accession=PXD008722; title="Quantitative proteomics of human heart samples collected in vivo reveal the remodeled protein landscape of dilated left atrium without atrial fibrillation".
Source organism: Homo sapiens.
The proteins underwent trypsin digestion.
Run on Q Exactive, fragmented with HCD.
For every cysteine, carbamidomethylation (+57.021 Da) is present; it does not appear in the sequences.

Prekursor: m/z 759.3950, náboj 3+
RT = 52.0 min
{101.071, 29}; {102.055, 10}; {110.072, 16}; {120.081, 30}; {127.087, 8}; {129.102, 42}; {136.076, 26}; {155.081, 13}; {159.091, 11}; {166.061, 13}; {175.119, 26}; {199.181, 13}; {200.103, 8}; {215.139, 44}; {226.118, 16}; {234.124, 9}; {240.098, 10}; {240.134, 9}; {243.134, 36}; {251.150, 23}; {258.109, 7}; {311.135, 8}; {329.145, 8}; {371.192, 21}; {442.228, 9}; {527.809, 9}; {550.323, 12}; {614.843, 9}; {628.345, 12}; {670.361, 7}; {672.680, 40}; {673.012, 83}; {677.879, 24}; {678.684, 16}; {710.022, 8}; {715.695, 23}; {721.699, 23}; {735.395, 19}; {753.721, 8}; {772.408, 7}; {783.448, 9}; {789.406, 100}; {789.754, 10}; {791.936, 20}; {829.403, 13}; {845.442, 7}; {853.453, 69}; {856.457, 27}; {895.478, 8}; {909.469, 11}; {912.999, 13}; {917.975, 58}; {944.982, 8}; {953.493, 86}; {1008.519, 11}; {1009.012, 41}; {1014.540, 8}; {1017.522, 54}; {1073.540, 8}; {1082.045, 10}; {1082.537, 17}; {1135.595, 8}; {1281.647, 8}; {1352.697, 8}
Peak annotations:
175.12,y1
550.32,y8++
614.84,y9++
789.41,y12++
853.45,y13++
917.98,y14++
953.49,y15++
1017.52,y16++
678.68,y16+++
1082.05,y17++
721.70,y17+++
243.13,b2
371.19,b3
442.23,b4
670.36,y5-NH3
783.45,y6-NH3
909.47,y14-NH3++
944.98,y15-NH3++
1008.52,y16-H2O++
1009.01,y16-NH3++
1073.54,y17-NH3++
215.14,a2
753.72,precursor-NH3+++
200.10,internal QA
240.10,internal EQ-H2O
258.11,internal EQ
311.14,internal EQA-H2O
329.15,internal EQA
101.07,Q immonium
102.06,E immonium
136.08,Y immonium
159.09,W immonium
Putative peptide: LEQAEKGYEEWLLNEIRR 0.99
PTMs: none | Formula: C101H158N28O32 | Monoisotopic mass: 2275.1597 Da | Intensity explained: 58% | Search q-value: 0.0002 | Measured neutral mass: 2275.163 Da